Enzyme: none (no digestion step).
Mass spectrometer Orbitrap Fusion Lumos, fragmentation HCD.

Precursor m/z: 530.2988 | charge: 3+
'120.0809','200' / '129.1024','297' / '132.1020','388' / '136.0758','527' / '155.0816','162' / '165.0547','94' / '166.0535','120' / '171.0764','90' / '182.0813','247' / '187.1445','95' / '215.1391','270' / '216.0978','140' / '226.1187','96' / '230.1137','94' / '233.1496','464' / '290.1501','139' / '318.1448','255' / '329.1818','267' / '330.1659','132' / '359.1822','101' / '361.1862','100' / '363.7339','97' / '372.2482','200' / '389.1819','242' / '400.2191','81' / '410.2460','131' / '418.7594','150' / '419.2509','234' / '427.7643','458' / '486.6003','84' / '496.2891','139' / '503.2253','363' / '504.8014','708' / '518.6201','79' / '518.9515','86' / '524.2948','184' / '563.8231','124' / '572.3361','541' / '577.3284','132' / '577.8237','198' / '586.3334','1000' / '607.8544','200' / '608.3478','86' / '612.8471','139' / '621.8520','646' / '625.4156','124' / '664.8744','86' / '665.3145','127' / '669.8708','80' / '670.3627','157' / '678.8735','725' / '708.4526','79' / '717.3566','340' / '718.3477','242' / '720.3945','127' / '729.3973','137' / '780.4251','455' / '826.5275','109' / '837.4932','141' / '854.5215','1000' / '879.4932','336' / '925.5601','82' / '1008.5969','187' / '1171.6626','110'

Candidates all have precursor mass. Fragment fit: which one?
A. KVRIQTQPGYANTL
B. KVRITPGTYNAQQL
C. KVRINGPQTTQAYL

Best fit: A
The number of matched b and y ions is 13 for A, 2 for B and 2 for C.

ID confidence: 99%
Fragment annotation: 132.1020: y1 | 136.0758: Y immonium | 155.0816: int(PG) | 215.1391: y2-H2O | 216.0978: int(NT) | 226.1187: int(QP) | 230.1137: int(QT) | 233.1496: y2 | 318.1448: int(PGY) | 329.1818: y3-H2O | 330.1659: y3-NH3 | 363.7339: b6²⁺ | 389.1819: int(PGYA) | 400.2191: y4-H2O | 418.7594: b7-H2O²⁺ | 419.2509: b7-NH3²⁺ | 427.7643: b7²⁺ | 496.2891: b9-NH3²⁺ | 503.2253: int(PGYAN) | 504.8014: b9²⁺ | 524.2948: precursor-H2O³⁺ | 577.3284: b10-H2O²⁺ | 577.8237: b10-NH3²⁺ | 586.3334: b10²⁺ | 612.8471: b11-H2O²⁺ | 621.8520: b11²⁺ | 625.4156: b5 | 669.8708: b12-H2O²⁺ | 670.3627: b12-NH3²⁺ | 678.8735: b12²⁺ | 708.4526: b6-H2O | 717.3566: y7-H2O | 718.3477: y7-NH3 | 720.3945: b13-H2O²⁺ | 729.3973: b13²⁺ | 826.5275: a7 | 837.4932: b7-NH3 | 854.5215: b7 | 1008.5969: b9 | 1171.6626: b10